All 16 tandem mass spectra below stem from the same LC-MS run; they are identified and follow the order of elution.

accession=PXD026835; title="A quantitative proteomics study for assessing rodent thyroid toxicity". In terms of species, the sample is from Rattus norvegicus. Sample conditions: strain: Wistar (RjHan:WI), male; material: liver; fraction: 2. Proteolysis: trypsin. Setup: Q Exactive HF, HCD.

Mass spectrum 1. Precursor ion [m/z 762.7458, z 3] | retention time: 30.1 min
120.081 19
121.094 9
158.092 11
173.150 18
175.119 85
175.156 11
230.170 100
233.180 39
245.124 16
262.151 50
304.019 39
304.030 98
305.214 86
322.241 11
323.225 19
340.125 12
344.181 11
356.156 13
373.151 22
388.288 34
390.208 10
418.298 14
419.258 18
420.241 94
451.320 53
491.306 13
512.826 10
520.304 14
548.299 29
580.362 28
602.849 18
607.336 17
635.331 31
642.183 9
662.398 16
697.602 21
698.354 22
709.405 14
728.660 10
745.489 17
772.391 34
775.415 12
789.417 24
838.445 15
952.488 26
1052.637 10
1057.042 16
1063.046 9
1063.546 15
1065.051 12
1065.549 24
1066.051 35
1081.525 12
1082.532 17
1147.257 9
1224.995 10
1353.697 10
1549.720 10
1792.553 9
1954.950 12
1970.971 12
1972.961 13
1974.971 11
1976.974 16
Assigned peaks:
305.214,tag ion
420.241,b1
451.320,y1
520.304,a2
548.299,b2
580.362,y2
602.849,b5++
607.336,a3
635.331,b3
709.405,y3
772.391,b4
838.445,y4
952.488,y5
1081.525,y6
1082.532,y6 iso1
Top candidate: (+304.21)-DQSHK(+304.21)ENEEEK(+304.21) selected as M+1
Assignment confidence: confident, 99%
Other contenders: nothing close
Calculated monoisotopic mass: 2284.2117 Da
Matched intensity: 32%
Protein: Bifunctional coenzyme A synthase (Coasy, Q5XIA5)
Organism: Rattus norvegicus
Order taken from the database: none

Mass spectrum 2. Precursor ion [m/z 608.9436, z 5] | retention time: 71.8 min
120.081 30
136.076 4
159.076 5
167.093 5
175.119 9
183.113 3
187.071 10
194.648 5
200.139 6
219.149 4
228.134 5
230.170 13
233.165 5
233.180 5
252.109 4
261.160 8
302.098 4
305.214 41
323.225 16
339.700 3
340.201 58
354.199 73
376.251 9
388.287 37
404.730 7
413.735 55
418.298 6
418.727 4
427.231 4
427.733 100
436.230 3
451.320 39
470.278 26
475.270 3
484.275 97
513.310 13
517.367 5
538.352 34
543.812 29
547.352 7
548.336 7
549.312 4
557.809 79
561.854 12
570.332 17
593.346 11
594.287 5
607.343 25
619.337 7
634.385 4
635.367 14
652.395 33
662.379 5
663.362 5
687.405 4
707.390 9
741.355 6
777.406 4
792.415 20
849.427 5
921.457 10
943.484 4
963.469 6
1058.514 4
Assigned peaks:
120.081,imm F
159.076,int(GE-CO)
187.071,int(GE)
200.139,int(NL-CO)
228.134,int(NL)
233.165,int(FL-CO)
261.160,int(FL)
302.098,int(GED)
305.214,tag ion
354.199,b4++
376.251,b1
418.727,b5-H2O++
427.733,b5++
451.320,y1
475.270,b6-H2O++
484.275,b6++
513.310,b2
538.352,y2
547.352,int(K(+304.21)N)
548.336,int(DK(+304.21))
557.809,b7++
570.332,b3
607.343,b8++
634.385,y3-H2O
635.367,y3-NH3
652.395,y3
662.379,int(DK(+304.21)N)
663.362,int(DDK(+304.21))
707.390,b4
777.406,int(DDK(+304.21)N)
Top candidate: (+304.21)-AHGHFLFVVGEDDK(+304.21)NLNSK(+304.21) selected as M+1
Assignment confidence: confident, 99%
Other contenders: nothing close
Calculated monoisotopic mass: 3038.6759 Da
Matched intensity: 63%
Protein: Bile acid-CoA:amino acid N-acyltransferase (Baat, Q63276)
Organism: Rattus norvegicus
Order taken from the database: V9-L16

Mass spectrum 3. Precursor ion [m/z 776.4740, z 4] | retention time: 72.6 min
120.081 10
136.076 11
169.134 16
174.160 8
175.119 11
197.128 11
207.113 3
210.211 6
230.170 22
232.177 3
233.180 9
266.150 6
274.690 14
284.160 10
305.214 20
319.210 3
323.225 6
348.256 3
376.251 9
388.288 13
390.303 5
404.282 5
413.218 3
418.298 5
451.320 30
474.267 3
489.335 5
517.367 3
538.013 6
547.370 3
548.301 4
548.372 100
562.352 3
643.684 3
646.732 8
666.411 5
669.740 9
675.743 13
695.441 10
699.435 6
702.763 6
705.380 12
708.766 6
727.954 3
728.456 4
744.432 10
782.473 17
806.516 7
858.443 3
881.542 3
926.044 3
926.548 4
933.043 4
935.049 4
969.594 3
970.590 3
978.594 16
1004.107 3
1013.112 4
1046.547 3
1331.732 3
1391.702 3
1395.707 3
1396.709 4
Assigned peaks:
120.081,imm F
169.134,int(VP-CO)
197.128,int(VP)
266.150,int(SVP-H2O)
274.690,y2++
284.160,int(SVP)
305.214,tag ion
348.256,a1
376.251,b1
451.320,y1
489.335,b2
538.013,b6+++
548.372,y2
562.352,int(K(+304.21)E)
646.732,b9+++
675.743,b10+++
695.441,y3
708.766,b11+++
782.473,y4
806.516,b6++
881.542,y5
969.594,b9++
978.594,y6
1004.107,b10-H2O++
1013.112,b10++
Top candidate: (+304.21)-ALK(+304.21)EEK(+304.21)PTQSVPVSFPK(+304.21) selected as M+1
Assignment confidence: confident, 99%
Other contenders: nothing close
Calculated monoisotopic mass: 3100.8642 Da
Matched intensity: 60%
Protein: 2-Hydroxyacid oxidase 2 (Hao2, Q07523)
Organism: Rattus norvegicus
Order taken from the database: K3-K6, P7-Q9

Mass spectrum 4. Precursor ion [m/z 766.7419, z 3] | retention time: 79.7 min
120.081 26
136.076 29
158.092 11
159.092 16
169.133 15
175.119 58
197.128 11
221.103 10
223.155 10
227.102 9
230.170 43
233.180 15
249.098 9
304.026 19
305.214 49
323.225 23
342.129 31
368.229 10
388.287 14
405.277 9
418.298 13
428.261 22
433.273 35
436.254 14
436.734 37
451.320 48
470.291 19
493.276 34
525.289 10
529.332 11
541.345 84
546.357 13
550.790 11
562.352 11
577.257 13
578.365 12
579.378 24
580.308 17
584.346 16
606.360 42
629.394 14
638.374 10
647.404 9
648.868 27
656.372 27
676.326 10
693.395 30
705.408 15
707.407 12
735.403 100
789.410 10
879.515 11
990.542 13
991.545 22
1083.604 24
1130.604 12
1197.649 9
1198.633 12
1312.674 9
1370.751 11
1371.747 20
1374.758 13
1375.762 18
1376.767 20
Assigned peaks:
120.081,imm F
158.092,y1-NH3
175.119,y1
305.214,tag ion
436.254,b1
436.734,b5++
493.276,b2
525.289,y4
550.790,b7++
578.365,a3
606.360,b3
638.374,y5
707.407,a4
735.403,b4
879.515,y7
1083.604,y9
1197.649,y10
1312.674,y11
Top candidate: (+304.21)-MGLEHIDNGFLQLNHVR selected as M+1
Assignment confidence: confident, 98%
Other contenders: nothing close
Calculated monoisotopic mass: 2296.2071 Da
Matched intensity: 35%
Protein: Peroxisomal acyl-coenzyme A oxidase 2 (Acox2, P97562)
Organism: Rattus norvegicus
Order taken from the database: G9-F10, L11-Q12, N14-V16

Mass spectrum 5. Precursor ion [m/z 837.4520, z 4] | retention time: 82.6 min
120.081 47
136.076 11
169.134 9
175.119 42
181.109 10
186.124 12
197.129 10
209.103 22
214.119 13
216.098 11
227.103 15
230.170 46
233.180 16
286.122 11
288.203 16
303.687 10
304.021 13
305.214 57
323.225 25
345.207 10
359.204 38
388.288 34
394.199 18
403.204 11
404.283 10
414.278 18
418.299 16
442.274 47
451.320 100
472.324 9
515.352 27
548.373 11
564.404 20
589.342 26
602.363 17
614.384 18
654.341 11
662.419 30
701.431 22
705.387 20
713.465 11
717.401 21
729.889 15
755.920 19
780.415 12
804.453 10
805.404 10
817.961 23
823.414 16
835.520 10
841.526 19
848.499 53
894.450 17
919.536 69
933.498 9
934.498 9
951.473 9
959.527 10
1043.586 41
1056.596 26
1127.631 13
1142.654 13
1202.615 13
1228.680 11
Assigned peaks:
120.081,imm F
175.119,y1
186.124,y3-H2O++
305.214,tag ion
359.204,b3++
414.278,a1
442.274,b1
589.342,b2
602.363,y5
701.431,y6
717.401,b3
817.961,b8++
848.499,y7
919.536,y8
959.527,b5
1056.596,y9
1127.631,y10
1202.615,b7
1228.680,y11
Top candidate: (+304.21)-HFQLEQDK(+304.21)PEEQTAHAFVNVLTR selected as M+1
Assignment confidence: confident, 99%
Other contenders: nothing close
Calculated monoisotopic mass: 3344.7763 Da
Matched intensity: 41%
Protein: Fatty acid synthase (Fasn, P12785)
Organism: Rattus norvegicus
Order taken from the database: L4-E5, Q6-D7, P9-Q12, N19-T22

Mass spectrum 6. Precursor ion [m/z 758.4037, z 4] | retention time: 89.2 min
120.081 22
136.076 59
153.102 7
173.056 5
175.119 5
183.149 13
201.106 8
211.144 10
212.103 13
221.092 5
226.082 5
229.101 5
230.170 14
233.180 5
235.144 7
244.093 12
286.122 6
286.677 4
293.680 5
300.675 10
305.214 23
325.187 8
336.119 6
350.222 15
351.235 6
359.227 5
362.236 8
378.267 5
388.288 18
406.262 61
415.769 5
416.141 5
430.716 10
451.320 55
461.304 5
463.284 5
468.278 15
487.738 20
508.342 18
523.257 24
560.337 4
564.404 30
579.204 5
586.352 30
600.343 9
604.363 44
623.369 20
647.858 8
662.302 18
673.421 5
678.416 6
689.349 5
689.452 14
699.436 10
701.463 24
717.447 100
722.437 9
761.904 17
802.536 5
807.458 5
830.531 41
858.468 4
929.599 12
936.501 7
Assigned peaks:
120.081,imm F
136.076,imm Y
173.056,int(GD)
201.106,int(PM-CO)
221.092,int(YG)
229.101,int(PM)
244.093,int(DQ)
286.122,int(PMG)
305.214,tag ion
336.119,int(YGD)
351.235,y3++
378.267,a1
406.262,b1
416.141,int(GDQD)
451.320,y1
564.404,y2
586.352,b3-H2O
604.363,b3
647.858,y9++
689.452,a4
699.436,b4-H2O
701.463,y3
717.447,b4
761.904,y11++
802.536,a5
830.531,b5
929.599,b6
Top candidate: (+304.21)-TPTLIVYGDQDPMGSSSFQHLK(+304.21) selected as M+1
Assignment confidence: probable, 90%
Other contenders: nothing close
Calculated monoisotopic mass: 3028.5825 Da
Matched intensity: 64%
Order taken from the database: P2-T3, Y7-D11, P12-M13, G14-Q19

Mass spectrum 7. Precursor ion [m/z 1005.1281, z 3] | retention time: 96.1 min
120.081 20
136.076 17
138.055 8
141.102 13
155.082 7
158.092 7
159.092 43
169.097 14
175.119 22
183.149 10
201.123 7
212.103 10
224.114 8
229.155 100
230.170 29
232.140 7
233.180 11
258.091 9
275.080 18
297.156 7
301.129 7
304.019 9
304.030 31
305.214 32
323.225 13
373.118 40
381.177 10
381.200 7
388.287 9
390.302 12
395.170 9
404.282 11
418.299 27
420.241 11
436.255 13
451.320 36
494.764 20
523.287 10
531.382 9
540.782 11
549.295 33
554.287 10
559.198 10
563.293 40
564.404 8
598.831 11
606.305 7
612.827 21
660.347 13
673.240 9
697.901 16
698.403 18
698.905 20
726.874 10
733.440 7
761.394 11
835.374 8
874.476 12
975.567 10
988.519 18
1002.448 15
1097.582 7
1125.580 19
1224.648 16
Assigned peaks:
159.092,imm W
229.155,y2
305.214,tag ion
373.118,int(PC(+57.02)D)
381.200,b4++
436.255,b1
494.764,b6++
523.287,b2
554.287,b7-H2O++
559.198,int(PC(+57.02)DW)
563.293,b7++
612.827,b8++
660.347,b3
673.240,int(PC(+57.02)DWN)
726.874,b10++
761.394,b4
874.476,b5
988.519,b6
1002.448,y8
1097.582,a7
1125.580,b7
1224.648,b8
Top candidate: (+304.21)-MSHTLNHVPMPC(+57.02)DWNQWNC(+57.02)APL selected as M+1
Assignment confidence: confident, 98%
Other contenders: nothing close
Calculated monoisotopic mass: 3011.3624 Da
Matched intensity: 46%
Protein: Glycine N-acyltransferase-like protein (Glyatl1, B1H250)
Organism: Rattus norvegicus
Order taken from the database: P9-M10, P11-W14, N15-A20, P21-L22

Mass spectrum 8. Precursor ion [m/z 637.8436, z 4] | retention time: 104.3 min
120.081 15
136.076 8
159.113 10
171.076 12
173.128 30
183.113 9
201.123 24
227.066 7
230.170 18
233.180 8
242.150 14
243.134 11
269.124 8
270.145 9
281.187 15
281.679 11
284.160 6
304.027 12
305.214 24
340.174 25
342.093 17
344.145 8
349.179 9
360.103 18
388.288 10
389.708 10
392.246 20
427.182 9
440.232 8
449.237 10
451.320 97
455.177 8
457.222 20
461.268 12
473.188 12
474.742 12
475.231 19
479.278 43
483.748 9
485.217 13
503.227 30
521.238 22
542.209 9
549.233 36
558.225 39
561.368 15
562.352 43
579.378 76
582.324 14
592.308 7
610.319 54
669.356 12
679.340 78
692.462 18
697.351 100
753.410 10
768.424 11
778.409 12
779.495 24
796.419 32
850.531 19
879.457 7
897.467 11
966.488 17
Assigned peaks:
173.128,int(VT-CO)
183.113,int(VT-H2O)
201.123,int(VT)
242.150,int(LQ)
243.134,int(LE)
281.679,y2-NH3++
305.214,tag ion
342.093,int(EDD-H2O)
344.145,int(DDL)
360.103,int(EDD)
392.246,b1
451.320,y1
461.268,b2-H2O
473.188,int(LEDD)
479.278,b2
561.368,y2-H2O
562.352,y2-NH3
579.378,y2
582.324,a3
592.308,b3-H2O
610.319,b3
669.356,a4
679.340,b4-H2O
692.462,y3
697.351,b4
768.424,a5
778.409,b5-H2O
779.495,y4
796.419,b5
850.531,y5
879.457,b6-H2O
897.467,b6
966.488,b7-H2O
Top candidate: (+304.21)-SSMSVTSLEDDLQASIQK(+304.21) selected as M+1
Assignment confidence: confident, 99%
Other contenders: nothing close
Calculated monoisotopic mass: 2546.3395 Da
Matched intensity: 67%
Protein: Sideroflexin-1 (Sfxn1, Q63965)
Organism: Rattus norvegicus
Order taken from the database: S7-Q13

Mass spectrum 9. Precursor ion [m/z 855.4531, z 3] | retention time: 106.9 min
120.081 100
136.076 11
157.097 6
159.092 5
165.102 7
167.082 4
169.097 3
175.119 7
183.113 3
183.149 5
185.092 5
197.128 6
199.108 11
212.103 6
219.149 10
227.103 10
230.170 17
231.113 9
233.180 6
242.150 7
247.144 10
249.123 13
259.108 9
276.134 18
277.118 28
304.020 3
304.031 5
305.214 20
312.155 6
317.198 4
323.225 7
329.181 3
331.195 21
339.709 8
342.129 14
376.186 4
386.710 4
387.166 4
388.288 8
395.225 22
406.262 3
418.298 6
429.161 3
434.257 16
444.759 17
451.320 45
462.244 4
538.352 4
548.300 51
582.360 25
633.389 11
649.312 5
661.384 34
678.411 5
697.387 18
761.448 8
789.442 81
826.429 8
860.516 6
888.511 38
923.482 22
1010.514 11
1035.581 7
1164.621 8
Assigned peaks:
120.081,imm F
157.097,int(SP-CO)
167.082,int(SP-H2O)
185.092,int(SP)
199.108,int(PE-CO)
219.149,int(VF-CO)
227.103,int(PE)
242.150,int(LQ)
247.144,int(VF)
249.123,int(FE-CO)
259.108,int(FE-H2O)
276.134,int(FQ)
277.118,int(FE)
305.214,tag ion
329.181,int(QLS)
342.129,int(PED)
376.186,int(VFE)
406.262,a1
429.161,int(SPED)
434.257,b1
451.320,y1
462.244,y5++
548.300,b2
582.360,y2
633.389,a3
661.384,b3
697.387,y3
761.448,a4
789.442,b4
826.429,y4
860.516,a5
888.511,b5
923.482,y5
1010.514,y6
1035.581,b6
1164.621,b7
Top candidate: (+304.21)-ENLQVFEFQLSPEDMK(+304.21) selected as M+2
Assignment confidence: confident, 99%
Other contenders: nothing close
Calculated monoisotopic mass: 2561.3333 Da
Matched intensity: 76%
Order taken from the database: F8-L10

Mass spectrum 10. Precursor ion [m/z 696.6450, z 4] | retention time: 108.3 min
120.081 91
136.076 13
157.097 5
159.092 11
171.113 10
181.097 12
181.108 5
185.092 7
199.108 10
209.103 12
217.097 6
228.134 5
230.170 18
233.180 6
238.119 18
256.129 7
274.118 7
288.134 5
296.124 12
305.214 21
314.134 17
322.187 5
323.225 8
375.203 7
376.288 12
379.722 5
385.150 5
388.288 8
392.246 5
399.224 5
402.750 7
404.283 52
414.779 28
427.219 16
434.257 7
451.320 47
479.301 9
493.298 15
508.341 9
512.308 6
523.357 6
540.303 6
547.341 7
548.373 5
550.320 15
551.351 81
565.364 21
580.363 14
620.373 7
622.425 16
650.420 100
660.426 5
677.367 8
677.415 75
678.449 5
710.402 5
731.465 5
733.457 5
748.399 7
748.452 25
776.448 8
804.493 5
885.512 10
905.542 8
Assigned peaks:
120.081,imm F
157.097,int(PS-CO)
171.113,int(PT-CO)
181.097,int(PT-H2O)
181.108,int(HA-CO)
185.092,int(PS)
199.108,int(PT)
209.103,int(HA)
238.119,int(PTG-H2O)
256.129,int(PTG)
296.124,int(PSE-H2O)
305.214,tag ion
314.134,int(PSE)
322.187,int(LHA)
376.288,a1
404.283,b1
427.219,int(PSEL)
434.257,y5-H2O++
451.320,y1
523.357,a2
540.303,int(PSELL)
547.341,y7-H2O++
551.351,b2
580.363,y2
622.425,a3
650.420,b3
677.367,int(PSELLH)
677.415,y3
748.452,y4
885.512,y5
905.542,b6
Top candidate: (+304.21)-VFVPTGFSAFPSELLHAPEK(+304.21) selected as M+2
Assignment confidence: probable, 90%
Other contenders: nothing close
Calculated monoisotopic mass: 2780.5398 Da
Matched intensity: 72%
Protein: Epoxide hydrolase 1 (Ephx1, P07687)
Organism: Rattus norvegicus
Order taken from the database: P4-G6, F7-L15

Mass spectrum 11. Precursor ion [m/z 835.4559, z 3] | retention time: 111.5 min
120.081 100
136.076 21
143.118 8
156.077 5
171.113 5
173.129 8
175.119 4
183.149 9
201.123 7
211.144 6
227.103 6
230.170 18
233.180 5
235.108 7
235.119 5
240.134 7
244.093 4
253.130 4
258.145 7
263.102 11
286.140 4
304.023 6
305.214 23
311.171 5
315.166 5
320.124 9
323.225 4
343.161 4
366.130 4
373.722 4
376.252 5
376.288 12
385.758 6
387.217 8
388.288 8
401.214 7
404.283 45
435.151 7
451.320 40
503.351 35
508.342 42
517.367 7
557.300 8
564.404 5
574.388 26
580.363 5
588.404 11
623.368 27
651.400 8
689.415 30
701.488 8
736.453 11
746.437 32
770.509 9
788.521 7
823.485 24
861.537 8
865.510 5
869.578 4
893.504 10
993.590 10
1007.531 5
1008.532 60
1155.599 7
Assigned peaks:
120.081,imm F
143.118,int(VA-CO)
171.113,int(VA)
173.129,int(IS-CO)
201.123,int(IS)
235.108,int(FD-CO)
240.134,int(GIS-H2O)
244.093,int(ADG)
258.145,int(GIS)
263.102,int(FD)
286.140,int(VAD)
305.214,tag ion
320.124,int(DGF)
343.161,int(VADG)
376.288,a1
404.283,b1
435.151,int(DGFD)
451.320,y1
503.351,b2
508.342,y2
574.388,b3
623.368,y3
689.415,b4
736.453,y4
746.437,b5
823.485,y5
865.510,a6
893.504,b6
993.590,y7
1008.532,b7
1155.599,b8
Top candidate: (+304.21)-VVADGFDFAN(+0.98)GIGISLDGK(+304.21)
Assignment confidence: probable, 90%
Other contenders: nothing close
Calculated monoisotopic mass: 2503.3456 Da
Precursor error: +0.1 ppm
Matched intensity: 73%
Protein: Serum paraoxonase/arylesterase 1 (Pon1, P55159)
Organism: Rattus norvegicus
Order taken from the database: A9-I12, G13-I14

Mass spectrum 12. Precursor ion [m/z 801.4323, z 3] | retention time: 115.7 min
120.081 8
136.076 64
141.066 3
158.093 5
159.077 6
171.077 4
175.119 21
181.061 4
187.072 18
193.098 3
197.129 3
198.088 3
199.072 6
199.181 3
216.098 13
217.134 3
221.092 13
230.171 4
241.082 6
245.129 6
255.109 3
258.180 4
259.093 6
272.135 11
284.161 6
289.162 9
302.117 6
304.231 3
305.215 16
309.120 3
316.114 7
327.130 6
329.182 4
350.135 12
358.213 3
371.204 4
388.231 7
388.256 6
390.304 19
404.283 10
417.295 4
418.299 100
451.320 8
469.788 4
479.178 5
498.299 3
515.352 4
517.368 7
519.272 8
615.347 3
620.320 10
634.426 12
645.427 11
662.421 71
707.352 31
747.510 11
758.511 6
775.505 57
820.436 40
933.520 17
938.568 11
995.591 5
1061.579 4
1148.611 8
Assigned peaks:
120.081,imm F
136.076,imm Y
158.093,y1-NH3
159.077,int(GE-CO)
175.119,y1
187.072,int(GE)
193.098,int(YG-CO)
198.088,int(SQ-H2O)
216.098,int(SQ)
217.134,int(PF-CO)
221.092,int(YG)
241.082,int(EE-H2O)
245.129,int(PF)
259.093,int(EE)
272.135,y2-NH3
289.162,y2
305.215,tag ion
316.114,int(GEE)
329.182,int(SQI)
350.135,int(YGE)
358.213,int(PFI)
371.204,y3-NH3
388.231,y3
390.304,a1
418.299,b1
479.178,int(YGEE)
515.352,b2
519.272,y4
620.320,y5
634.426,a3
662.421,b3
707.352,y6
747.510,a4
775.505,b4
820.436,y7
933.520,y8
938.568,b5
995.591,b6
1061.579,y9
1148.611,y10
Top candidate: (+304.21)-LPFIYGEESQIISTMVNR selected as M+1
Assignment confidence: confident, 99%
Other contenders: nothing close
Calculated monoisotopic mass: 2400.2684 Da
Matched intensity: 85%
Protein: NADPH-dependent 3-keto-steroid reductase Hsd3b5 (Hsd3b5, P27364)
Organism: Rattus norvegicus
Order taken from the database: none

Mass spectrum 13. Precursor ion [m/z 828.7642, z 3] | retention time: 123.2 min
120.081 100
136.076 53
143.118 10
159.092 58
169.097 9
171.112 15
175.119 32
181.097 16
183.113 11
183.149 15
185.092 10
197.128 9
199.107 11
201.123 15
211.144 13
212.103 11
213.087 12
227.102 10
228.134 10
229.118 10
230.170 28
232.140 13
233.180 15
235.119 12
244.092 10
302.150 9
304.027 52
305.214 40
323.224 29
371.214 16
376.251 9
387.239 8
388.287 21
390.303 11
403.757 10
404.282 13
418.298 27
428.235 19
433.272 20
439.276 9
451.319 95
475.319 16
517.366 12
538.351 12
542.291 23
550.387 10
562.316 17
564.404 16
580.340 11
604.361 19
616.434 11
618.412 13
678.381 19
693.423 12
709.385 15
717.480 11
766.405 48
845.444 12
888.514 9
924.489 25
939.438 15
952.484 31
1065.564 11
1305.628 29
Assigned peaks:
120.081,imm F
159.092,imm W
175.119,y1
181.097,y3++
232.140,y2
305.214,tag ion
433.272,b1
562.316,b2
709.385,b3
766.405,b4
845.444,y8
924.489,a5
952.484,b5
1065.564,b6
1305.628,y12
Top candidate: (+304.21)-QEFGWIIPTMMGNLLSEGR selected as M+1
Assignment confidence: confident, 99%
Other contenders: nothing close
Calculated monoisotopic mass: 2482.2673 Da
Matched intensity: 36%
Order taken from the database: P8-M11, G12-S16

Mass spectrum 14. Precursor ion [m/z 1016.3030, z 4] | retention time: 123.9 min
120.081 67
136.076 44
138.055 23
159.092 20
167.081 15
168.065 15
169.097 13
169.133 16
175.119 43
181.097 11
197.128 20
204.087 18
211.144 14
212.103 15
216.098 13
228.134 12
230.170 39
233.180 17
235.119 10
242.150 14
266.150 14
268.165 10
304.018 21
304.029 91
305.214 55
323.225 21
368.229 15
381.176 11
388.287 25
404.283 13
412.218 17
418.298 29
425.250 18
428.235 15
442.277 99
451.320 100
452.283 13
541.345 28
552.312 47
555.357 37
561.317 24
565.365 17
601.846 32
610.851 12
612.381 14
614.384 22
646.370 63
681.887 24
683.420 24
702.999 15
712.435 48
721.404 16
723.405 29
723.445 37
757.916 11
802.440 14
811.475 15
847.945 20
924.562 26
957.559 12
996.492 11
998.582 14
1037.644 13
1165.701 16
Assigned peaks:
120.081,imm F
169.097,int(PA)
169.133,int(VP-CO)
175.119,y1
197.128,int(VP)
228.134,int(VQ)
235.119,int(HP)
242.150,int(QI)
266.150,int(PAP)
268.165,int(AVP)
305.214,tag ion
412.218,int(PSVQ)
418.298,b1
425.250,y4-NH3
442.277,y4
541.345,y5
552.312,b8-H2O++
555.357,b2
561.317,b8++
601.846,b9-H2O++
610.851,b9++
612.381,y6
646.370,b10++
681.887,b11++
683.420,y7
723.405,b12-H2O++
723.445,b4
811.475,y8
847.945,b14++
924.562,y9
1037.644,y10
1165.701,y11
Top candidate: (+304.21)-LHPAPEATVAATC(+57.02)AFPSVQAAVDSTVQILQAAVPVAR selected as M+1
Assignment confidence: probable, 90%
Other contenders: nothing close
Calculated monoisotopic mass: 4060.1740 Da
Matched intensity: 55%
Protein: D-lactate dehydrogenase (cytochrome) (Ldhd, Q7TPJ4)
Organism: Rattus norvegicus
Order taken from the database: P3-A4, P5-T8, T12-A14, F15-V26, P34-A36

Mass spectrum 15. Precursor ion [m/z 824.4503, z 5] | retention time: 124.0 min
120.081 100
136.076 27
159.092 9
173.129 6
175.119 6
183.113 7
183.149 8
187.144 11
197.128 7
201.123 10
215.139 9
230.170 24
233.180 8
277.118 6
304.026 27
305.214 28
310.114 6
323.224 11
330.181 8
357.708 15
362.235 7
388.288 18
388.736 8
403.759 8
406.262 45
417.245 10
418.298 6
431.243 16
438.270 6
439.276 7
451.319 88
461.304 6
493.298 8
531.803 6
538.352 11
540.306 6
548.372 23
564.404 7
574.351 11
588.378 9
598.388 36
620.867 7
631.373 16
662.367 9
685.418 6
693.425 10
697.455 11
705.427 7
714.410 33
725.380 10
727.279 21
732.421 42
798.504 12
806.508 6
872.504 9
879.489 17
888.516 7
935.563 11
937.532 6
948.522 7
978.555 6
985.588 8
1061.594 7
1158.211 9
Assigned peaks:
120.081,imm F
136.076,imm Y
173.129,int(VT-CO)
183.113,int(VT-H2O)
187.144,int(TL-CO)
197.128,int(TL-H2O)
201.123,int(VT)
215.139,int(TL)
305.214,tag ion
310.114,int(GHD)
406.262,b1
451.319,y1
574.351,b3
598.388,y2
631.373,b4
697.455,y3
714.410,b5-H2O
732.421,b5
798.504,y4
879.489,b6
935.563,y5
978.555,b7
1061.594,b8-H2O
Top candidate: (+304.21)-TPAGTFVTLEEGK(+304.21)GDLEEYGHDLLHTVFK(+304.21) selected as M+2
Assignment confidence: probable, 90%
Other contenders: nothing close
Calculated monoisotopic mass: 4115.2037 Da
Matched intensity: 57%
Protein: Nicotinamide phosphoribosyltransferase (Nampt, Q80Z29)
Organism: Rattus norvegicus
Order taken from the database: P2-A3, T8-L24

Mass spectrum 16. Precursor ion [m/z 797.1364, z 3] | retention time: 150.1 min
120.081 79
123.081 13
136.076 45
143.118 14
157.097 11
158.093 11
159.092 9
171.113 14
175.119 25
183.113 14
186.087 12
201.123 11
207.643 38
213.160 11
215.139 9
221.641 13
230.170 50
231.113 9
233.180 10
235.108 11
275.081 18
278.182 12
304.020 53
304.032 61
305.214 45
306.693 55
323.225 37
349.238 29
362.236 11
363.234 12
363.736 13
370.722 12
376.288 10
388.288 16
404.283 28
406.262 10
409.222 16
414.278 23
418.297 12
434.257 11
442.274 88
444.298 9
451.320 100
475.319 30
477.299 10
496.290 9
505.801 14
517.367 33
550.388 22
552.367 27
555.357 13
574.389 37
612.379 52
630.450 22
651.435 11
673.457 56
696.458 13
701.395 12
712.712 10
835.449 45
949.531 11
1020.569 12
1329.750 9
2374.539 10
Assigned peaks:
120.081,imm F
305.214,tag ion
376.288,a1
404.283,b1
451.320,y1
475.319,b2
550.388,y2
574.389,b3
673.457,b4
Top candidate: (+304.21)-VAVVITSDITVDSSFVK(+304.21) selected as M+1
Assignment confidence: probable, 85%
Other contenders: nothing close
Calculated monoisotopic mass: 2387.3809 Da
Matched intensity: 26%
Protein: Microsomal triglyceride transfer protein large subunit (Mttp, D4A1W8)
Organism: Rattus norvegicus
Order taken from the database: I5-F15